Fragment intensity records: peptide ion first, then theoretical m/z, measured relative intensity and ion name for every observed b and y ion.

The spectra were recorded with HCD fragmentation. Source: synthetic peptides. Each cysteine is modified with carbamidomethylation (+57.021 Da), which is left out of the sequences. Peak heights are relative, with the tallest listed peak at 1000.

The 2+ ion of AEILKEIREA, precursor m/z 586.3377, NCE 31
(201.09) 600 b2;
(314.17) 570 b3;
(373.21) 140 y6(2+);
(375.20) 80 y3;
(427.26) 70 b4;
(429.76) 200 y7(2+);
(477.29) 80 b8(2+);
(486.30) 400 y8(2+);
(488.28) 320 y4;
(541.81) 130 b9(2+);
(550.82) 260 y9(2+);
(555.35) 10 b5;
(617.33) 670 y5;
(684.39) 60 b6;
(745.42) 1000 y6;
(797.48) 10 b7;
(858.50) 730 y7;
(971.59) 240 y8

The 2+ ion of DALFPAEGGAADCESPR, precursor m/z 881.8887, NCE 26
(187.07) 100 b2;
(300.16) 530 b3;
(359.20) 30 y3;
(447.22) 90 b4;
(544.28) 10 b5;
(574.74) 10 y11(2+);
(648.28) 60 y5;
(658.78) 970 y13(2+);
(732.31) 390 y14(2+);
(744.36) 20 b7;
(763.30) 40 y6;
(788.86) 10 y15(2+);
(834.34) 70 y7;
(905.38) 30 y8;
(962.40) 60 y9;
(1019.42) 220 y10;
(1148.46) 110 y11;
(1219.50) 80 y12;
(1316.55) 1000 y13;
(1463.62) 60 y14

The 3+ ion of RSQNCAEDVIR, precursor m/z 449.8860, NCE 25
(175.12) 130 y1;
(186.60) 20 b3(2+);
(243.62) 220 b4(2+);
(244.14) 50 b2;
(288.20) 140 y2;
(323.64) 240 b5(2+);
(351.69) 10 y6(2+);
(359.16) 30 b6(2+);
(372.20) 170 b3;
(387.27) 180 y3;
(431.71) 40 y7(2+);
(486.24) 270 b4;
(502.30) 640 y4;
(631.34) 1000 y5;
(646.27) 260 b5;
(702.38) 400 y6;
(717.31) 170 b6;
(846.35) 20 b7;
(862.41) 50 y7;
(961.38) 30 b8

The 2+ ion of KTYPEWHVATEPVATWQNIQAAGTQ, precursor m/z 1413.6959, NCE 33
(147.08) 1000 y1;
(230.15) 80 b2;
(248.12) 570 y2;
(305.15) 220 y3;
(376.18) 330 y4;
(393.21) 230 b3;
(447.22) 340 y5;
(575.28) 320 y6;
(619.31) 130 b5;
(720.35) 370 b12(2+);
(769.89) 140 b13(2+);
(805.39) 400 b6;
(855.93) 120 b15(2+);
(942.45) 530 b7;
(1013.00) 90 b17(2+);
(1041.52) 570 b8;
(1112.55) 240 b9;
(1213.60) 180 b10;
(1342.64) 300 b11

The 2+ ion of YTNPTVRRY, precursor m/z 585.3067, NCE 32
(265.12) 60 b2;
(338.18) 20 y2;
(379.16) 20 b3;
(396.23) 70 y6(2+);
(453.25) 60 y7(2+);
(494.77) 90 b8(2+);
(503.78) 1000 y8(2+);
(593.35) 10 y4;
(791.45) 40 y6;
(832.43) 20 b7;
(905.50) 30 y7

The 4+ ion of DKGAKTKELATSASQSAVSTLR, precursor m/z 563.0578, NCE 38
(175.12) 310 y1;
(244.13) 100 b2;
(288.20) 70 y2;
(301.15) 30 b3;
(365.22) 20 b7(2+);
(389.25) 150 y3;
(429.74) 10 b8(2+);
(434.57) 10 b13(3+);
(463.58) 20 b14(3+);
(476.28) 1000 y4;
(486.28) 30 b9(2+);
(500.28) 60 b5;
(521.80) 50 b10(2+);
(572.32) 60 b11(2+);
(575.35) 780 y5;
(601.33) 40 b6;
(615.84) 90 b12(2+);
(646.39) 340 y6;
(651.36) 130 b13(2+);
(694.87) 70 b14(2+);
(729.43) 30 b7;
(733.42) 440 y7;
(758.90) 30 b15(2+);
(802.42) 30 b16(2+);
(858.47) 20 b8;
(861.48) 40 y8;
(971.55) 30 b9;
(1042.59) 50 b10;
(1143.64) 20 b11

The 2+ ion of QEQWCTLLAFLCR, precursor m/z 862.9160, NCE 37
(175.12) 330 y1;
(258.11) 370 b2;
(335.15) 230 y2;
(386.17) 330 b3;
(448.23) 230 y3;
(572.25) 30 b4;
(595.30) 460 y4;
(666.34) 810 y5;
(779.42) 750 y6;
(892.51) 460 y7;
(993.55) 790 y8;
(1153.59) 1000 y9;
(1339.66) 590 y10;
(1467.72) 210 y11;
(1596.77) 20 y12

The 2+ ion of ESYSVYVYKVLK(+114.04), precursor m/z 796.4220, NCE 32
(217.08) 190 b2;
(261.16) 630 y1;
(374.24) 510 y2;
(380.15) 90 b3;
(467.18) 120 b4;
(473.31) 170 y3;
(601.40) 340 y4;
(764.47) 550 y5;
(863.53) 460 y6;
(1026.60) 1000 y7;
(1125.67) 200 y8;
(1212.70) 180 y9;
(1218.60) 100 b10

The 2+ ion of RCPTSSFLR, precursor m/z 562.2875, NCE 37
(175.12) 1000 y1;
(288.20) 50 y2;
(317.14) 160 b2;
(404.22) 50 y7(2+);
(435.27) 30 y3;
(475.23) 40 b8(2+);
(484.24) 60 y8(2+);
(515.24) 40 b4;
(522.30) 50 y4;
(602.27) 70 b5;
(609.34) 120 y5;
(689.30) 390 b6;
(710.38) 80 y6;
(807.44) 920 y7;
(836.37) 570 b7;
(949.46) 240 b8;
(967.47) 400 y8

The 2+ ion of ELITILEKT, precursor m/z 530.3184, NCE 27
(120.07) 70 y1;
(243.13) 430 b2;
(248.16) 220 y2;
(352.71) 60 y6(2+);
(356.22) 90 b3;
(377.20) 180 y3;
(409.26) 110 y7(2+);
(457.27) 120 b4;
(490.29) 630 y4;
(570.35) 60 b5;
(603.37) 390 y5;
(683.43) 20 b6;
(704.42) 1000 y6;
(812.48) 20 b7;
(817.50) 560 y7;
(930.59) 20 y8

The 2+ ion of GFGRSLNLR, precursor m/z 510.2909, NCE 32
(175.12) 1000 y1;
(205.10) 424 b2;
(262.12) 45 b3;
(288.20) 136 y2;
(366.69) 61 b7(2+);
(402.25) 197 y3;
(408.25) 167 y7(2+);
(418.22) 273 b4;
(481.78) 45 y8(2+);
(505.25) 45 b5;
(515.33) 242 y4;
(602.36) 939 y5;
(618.34) 167 b6;
(732.38) 879 b7;
(845.46) 455 b8

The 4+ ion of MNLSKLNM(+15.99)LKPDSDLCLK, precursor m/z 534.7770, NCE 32
(147.11) 324 y1;
(246.09) 437 b2;
(260.20) 141 y2;
(359.17) 70 b3;
(420.23) 183 y3;
(474.23) 352 y8(2+);
(474.74) 99 b8(2+);
(533.31) 268 y4;
(538.28) 85 y9(2+);
(564.30) 169 y14(3+);
(593.31) 535 y15(3+);
(594.82) 28 y10(2+);
(595.33) 42 b10(2+);
(631.01) 591 y16(3+);
(648.34) 197 y5;
(664.00) 268 b17(3+);
(668.34) 127 y11(2+);
(669.02) 732 y17(3+);
(701.37) 85 b12(2+);
(725.36) 296 y12(2+);
(735.37) 225 y6;
(744.88) 70 b13(2+);
(781.90) 423 y13(2+);
(845.95) 141 y14(2+);
(850.40) 113 y7;
(889.46) 380 y15(2+);
(947.45) 1000 y8;
(948.46) 535 b8;
(1075.55) 42 y9